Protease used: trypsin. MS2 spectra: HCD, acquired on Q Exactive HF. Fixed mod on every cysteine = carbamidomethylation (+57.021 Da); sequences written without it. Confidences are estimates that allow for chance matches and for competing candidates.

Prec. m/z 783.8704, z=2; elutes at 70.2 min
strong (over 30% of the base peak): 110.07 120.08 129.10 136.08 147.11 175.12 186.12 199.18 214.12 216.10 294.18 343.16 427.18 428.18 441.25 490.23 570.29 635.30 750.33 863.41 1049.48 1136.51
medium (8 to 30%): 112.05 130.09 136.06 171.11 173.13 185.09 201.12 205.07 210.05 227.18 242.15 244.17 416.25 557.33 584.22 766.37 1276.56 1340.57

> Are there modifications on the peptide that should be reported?
Yes, it has oxidation on M4.

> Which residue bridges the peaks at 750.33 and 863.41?
Taking the difference yields 113.08, in agreement with leucine or isoleucine (L/I), residue mass 113.08.

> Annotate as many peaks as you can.
mz,ion
175.12,y1
635.30,y5
750.33,y6
863.41,y7
1049.48,y9
1136.51,y10
1340.57,y12
227.18,b2
1276.56,y12-CH4SO
199.18,a2

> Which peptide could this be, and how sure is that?
LLGM[+15.9949]SGEIDTETER
Reliability: firm, 99%